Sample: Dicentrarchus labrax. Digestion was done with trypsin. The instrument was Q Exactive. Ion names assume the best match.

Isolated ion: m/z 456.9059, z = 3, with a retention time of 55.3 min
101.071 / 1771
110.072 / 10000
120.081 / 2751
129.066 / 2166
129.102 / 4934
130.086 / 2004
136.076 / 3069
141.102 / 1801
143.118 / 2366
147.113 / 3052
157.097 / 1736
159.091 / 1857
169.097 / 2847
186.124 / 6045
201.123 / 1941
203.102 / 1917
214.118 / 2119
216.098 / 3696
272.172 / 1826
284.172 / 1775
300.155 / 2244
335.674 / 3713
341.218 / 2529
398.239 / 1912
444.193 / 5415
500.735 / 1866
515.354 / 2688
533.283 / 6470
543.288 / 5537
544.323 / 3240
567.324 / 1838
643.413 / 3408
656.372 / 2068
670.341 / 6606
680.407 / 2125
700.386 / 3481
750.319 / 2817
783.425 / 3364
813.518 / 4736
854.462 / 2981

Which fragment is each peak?
272.172 y2, 533.283 y4, 670.341 y5, 335.674 y5++, 783.425 y6, 854.462 y7, 216.098 b2, 300.155 internal-ADI, 110.072 immonium H, 120.081 immonium F

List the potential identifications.
TNADIALHFNPR (confident, 99%)

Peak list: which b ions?
b2.

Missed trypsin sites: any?
No, none.